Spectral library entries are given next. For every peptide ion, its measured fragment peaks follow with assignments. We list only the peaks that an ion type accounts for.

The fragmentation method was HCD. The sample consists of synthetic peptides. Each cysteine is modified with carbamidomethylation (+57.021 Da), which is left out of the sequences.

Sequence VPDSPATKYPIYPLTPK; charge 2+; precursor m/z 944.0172
147.112 ... 92 <y1>
226.156 ... 139 <y2-H2O>
244.165 ... 999 <y2>
312.192 ... 106 <internal PLT>
345.214 ... 260 <y3>
399.188 ... 216 <b4>
555.351 ... 569 <y5>
567.281 ... 98 <b6>
650.316 ... 88 <b7-H2O>
668.328 ... 129 <b7>
718.408 ... 133 <y6>
744.927 ... 385 <y13++>
771.914 ... 96 <b14++>
779.441 ... 104 <y14-H2O++>
788.441 ... 742 <y14++>
796.418 ... 303 <b8>
813.435 ... 170 <b15-H2O++>
822.437 ... 284 <b15++>
845.963 ... 187 <y15++>
894.483 ... 774 <y16++>
928.549 ... 512 <y8>
935.013 ... 993 <precursor-H2O++>
941.476 ... 129 <b9-H2O>
959.484 ... 389 <b9>
1091.610 ... 392 <y9>
1169.621 ... 129 <b11>
1219.706 ... 119 <y10>
1320.759 ... 128 <y11>
1332.688 ... 471 <b12>
1488.855 ... 217 <y13>
1542.828 ... 92 <b14>
1625.860 ... 96 <b15-H2O>
1643.876 ... 348 <b15>
1690.934 ... 94 <y15>
Estimated confidence: high